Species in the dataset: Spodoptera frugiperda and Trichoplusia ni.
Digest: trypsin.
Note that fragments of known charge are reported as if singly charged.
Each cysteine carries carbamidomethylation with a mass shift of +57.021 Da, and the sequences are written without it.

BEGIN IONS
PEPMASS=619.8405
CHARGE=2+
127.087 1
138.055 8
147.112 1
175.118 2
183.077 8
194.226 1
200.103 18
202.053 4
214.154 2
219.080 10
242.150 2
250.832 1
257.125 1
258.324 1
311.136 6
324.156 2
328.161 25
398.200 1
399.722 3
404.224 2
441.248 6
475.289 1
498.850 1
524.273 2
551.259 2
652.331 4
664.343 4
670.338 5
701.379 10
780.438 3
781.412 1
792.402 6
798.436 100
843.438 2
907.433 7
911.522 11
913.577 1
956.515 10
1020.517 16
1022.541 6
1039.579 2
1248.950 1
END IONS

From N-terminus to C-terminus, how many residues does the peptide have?
Its length is 11 residues.

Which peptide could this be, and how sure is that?
AQQLPPESLQK
Match confidence: 99%
Close rivals: none

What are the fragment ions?
y1: 147.112
b2-17: 183.077
b2: 200.103
int QL-28: 214.154
int QL: 242.150
int QQ: 257.125
b3-17: 311.136
int PPE: 324.156
b3: 328.161
y7^2: 399.722
b4: 441.248
y4: 475.289
int PPESL: 524.273
int PPESLQ: 652.331
y6: 701.379
y7-17: 781.412
y7: 798.436
y8: 911.522
y9: 1039.579

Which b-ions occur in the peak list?
b2, b3 and b4.